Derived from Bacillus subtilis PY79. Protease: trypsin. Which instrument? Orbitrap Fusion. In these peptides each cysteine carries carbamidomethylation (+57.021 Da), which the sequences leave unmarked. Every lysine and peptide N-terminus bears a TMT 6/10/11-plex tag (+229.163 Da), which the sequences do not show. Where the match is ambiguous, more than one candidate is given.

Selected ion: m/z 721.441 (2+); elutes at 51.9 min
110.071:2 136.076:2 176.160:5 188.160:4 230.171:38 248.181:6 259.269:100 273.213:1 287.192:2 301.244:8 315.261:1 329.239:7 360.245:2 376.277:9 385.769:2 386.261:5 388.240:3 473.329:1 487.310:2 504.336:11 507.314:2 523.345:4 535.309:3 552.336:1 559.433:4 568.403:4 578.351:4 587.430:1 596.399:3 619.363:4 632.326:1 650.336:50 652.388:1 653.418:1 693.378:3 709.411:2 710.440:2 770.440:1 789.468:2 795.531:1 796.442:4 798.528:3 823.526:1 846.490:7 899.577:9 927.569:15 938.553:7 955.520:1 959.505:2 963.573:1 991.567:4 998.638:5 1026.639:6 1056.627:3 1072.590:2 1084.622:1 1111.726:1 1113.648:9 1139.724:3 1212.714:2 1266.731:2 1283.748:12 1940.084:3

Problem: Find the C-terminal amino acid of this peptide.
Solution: K, that is, lysine.

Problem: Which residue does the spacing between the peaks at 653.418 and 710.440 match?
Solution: The difference is 57.022, which corresponds to glycine (G), residue mass 57.021.

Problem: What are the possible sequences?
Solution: VGPIGGIDQK
Probability: 99%

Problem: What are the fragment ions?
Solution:
| m/z | ion |
|---|---|
| 230.171 | tag ion |
| 504.336 | y2 |
| 376.277 | y1 |
| 1113.648 | y9 |
| 301.244 | a1 |
| 846.490 | y6 |
| 329.239 | b1 |
| 938.553 | b8 |
| 386.261 | b2 |
| 619.363 | y3 |
| 568.403 | a4 |
| 1056.627 | y8 |
| 596.399 | b4 |
| 710.440 | b6 |
| 789.468 | y5 |
| 487.310 | y2-17 |
| 795.531 | a7 |
| 653.418 | b5 |
| 823.526 | b7 |

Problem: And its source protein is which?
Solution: Uncharacterized protein YlbL (ylbL, O34470), residues 270 to 279.